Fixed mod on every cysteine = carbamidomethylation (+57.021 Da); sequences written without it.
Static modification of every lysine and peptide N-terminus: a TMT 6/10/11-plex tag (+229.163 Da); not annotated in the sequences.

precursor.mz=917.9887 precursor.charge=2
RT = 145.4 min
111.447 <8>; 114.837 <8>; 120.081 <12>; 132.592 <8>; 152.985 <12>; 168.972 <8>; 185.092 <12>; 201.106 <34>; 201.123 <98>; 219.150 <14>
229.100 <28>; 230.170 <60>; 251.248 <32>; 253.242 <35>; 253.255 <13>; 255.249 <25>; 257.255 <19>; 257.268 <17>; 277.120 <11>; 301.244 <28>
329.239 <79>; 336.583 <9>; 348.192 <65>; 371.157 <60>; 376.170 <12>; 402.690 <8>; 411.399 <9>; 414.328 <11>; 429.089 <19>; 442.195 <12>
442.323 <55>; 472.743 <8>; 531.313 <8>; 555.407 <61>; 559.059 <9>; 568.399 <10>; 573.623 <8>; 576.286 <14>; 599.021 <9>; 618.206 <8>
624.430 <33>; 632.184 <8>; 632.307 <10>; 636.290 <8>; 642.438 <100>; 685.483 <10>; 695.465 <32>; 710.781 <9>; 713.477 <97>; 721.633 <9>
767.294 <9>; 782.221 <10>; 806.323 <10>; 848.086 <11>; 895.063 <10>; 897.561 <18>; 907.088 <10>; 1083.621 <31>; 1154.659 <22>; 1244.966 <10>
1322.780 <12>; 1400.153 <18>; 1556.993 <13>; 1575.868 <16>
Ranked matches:
- VIISAPSADAPMFVMG, 99%
Molecular formula: C80[13C]4H136N17[15N]O23S2
Calculated monoisotopic mass: 1833.9572 Da
Backbone bonds with an ion: 8 of 15
Cleavage: one end was not made by the enzyme
Ion assignments: 120.081 (imm. F), 230.170 (whole tag), 301.244 (a1), 329.239 (b1), 371.157 (internal-PSAD), 376.170 (internal-PMF), 414.328 (a2), 442.195 (internal-PSADA), 442.323 (b2), 555.407 (b3), 624.430 (b4-H2O), 642.438 (b4), 685.483 (a5), 695.465 (b5-H2O), 713.477 (b5), 897.561 (b7), 1083.621 (b9), 1154.659 (b10)

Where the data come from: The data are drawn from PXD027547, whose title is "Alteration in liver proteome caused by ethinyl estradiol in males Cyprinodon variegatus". Source species: Cyprinodon variegatus. Digest: trypsin. MS/MS acquired on LTQ Orbitrap Elite.